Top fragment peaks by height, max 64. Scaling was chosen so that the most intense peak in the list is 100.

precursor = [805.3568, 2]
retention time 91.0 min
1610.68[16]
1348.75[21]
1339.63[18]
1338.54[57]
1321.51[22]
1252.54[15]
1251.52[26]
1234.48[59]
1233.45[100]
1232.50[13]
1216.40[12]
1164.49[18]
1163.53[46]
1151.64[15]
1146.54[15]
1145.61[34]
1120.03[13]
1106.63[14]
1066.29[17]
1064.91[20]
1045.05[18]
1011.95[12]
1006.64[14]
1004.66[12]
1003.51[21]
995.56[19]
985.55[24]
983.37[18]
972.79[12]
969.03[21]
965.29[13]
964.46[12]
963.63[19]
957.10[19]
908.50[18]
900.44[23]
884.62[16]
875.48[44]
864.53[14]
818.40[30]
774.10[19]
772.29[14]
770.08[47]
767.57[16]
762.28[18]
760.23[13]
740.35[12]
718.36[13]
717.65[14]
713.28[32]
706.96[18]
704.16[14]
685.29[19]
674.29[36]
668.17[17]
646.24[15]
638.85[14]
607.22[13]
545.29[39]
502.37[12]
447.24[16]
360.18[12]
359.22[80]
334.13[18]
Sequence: [Formyl]-FSAIC[Carbamidomethyl]QGDGTWSPR
Assignment confidence: very likely
Alternative assignments: none found
Mods: formylation on the N-terminus and carbamidomethylation on C5 | Formula: C69H100N20O23S | Monoisotopic mass: 1608.6991 Da | Precursor error: -0.0 ppm | Explained intensity: 50% | Protein: C4b-binding protein alpha chain (C4BPA, P04003) | Residues the ladder does not order: F1-S2, D8-G9, P13-R14
Matched peaks:
1610.68[16] = n/a
1348.75[21] = n/a
1339.63[18] = b12 M+1
1338.54[57] = b12
1321.51[22] = b12-NH3
1252.54[15] = b11 M+1
1251.52[26] = b11
1234.48[59] = b11-H2O M+1
1233.45[100] = b11-H2O
1232.50[13] = n/a
1216.40[12] = n/a
1164.49[18] = y10 M+1
1163.53[46] = y10
1151.64[15] = n/a
1146.54[15] = n/a
1145.61[34] = n/a
1120.03[13] = n/a
1106.63[14] = n/a
1066.29[17] = n/a
1064.91[20] = n/a
1045.05[18] = n/a
1011.95[12] = n/a
1006.64[14] = n/a
1004.66[12] = y9 M+1
1003.51[21] = y9
995.56[19] = n/a
985.55[24] = n/a
983.37[18] = n/a
972.79[12] = n/a
969.03[21] = n/a
965.29[13] = n/a
964.46[12] = n/a
963.63[19] = n/a
957.10[19] = n/a
908.50[18] = n/a
900.44[23] = n/a
884.62[16] = n/a
875.48[44] = y8
864.53[14] = n/a
818.40[30] = y7
774.10[19] = n/a
772.29[14] = n/a
770.08[47] = n/a
767.57[16] = n/a
762.28[18] = n/a
760.23[13] = n/a
740.35[12] = n/a
718.36[13] = n/a
717.65[14] = n/a
713.28[32] = n/a
706.96[18] = n/a
704.16[14] = n/a
685.29[19] = n/a
674.29[36] = y12 2+
668.17[17] = n/a
646.24[15] = y5
638.85[14] = y11 2+
607.22[13] = b5
545.29[39] = y4
502.37[12] = y9 2+
447.24[16] = b4
360.18[12] = y3 M+1
359.22[80] = y3
334.13[18] = b3

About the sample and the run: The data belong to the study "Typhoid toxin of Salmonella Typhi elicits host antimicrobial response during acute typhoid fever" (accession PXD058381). Origin (species): Homo sapiens. The sample: material: blood plasma, immunodepleted of 14 abundant proteins. The protein sample was treated with trypsin for digestion. Instrument and fragmentation method: LTQ Orbitrap Elite, CID. Low-resolution MS/MS; allow 0.5 m/z on fragment masses.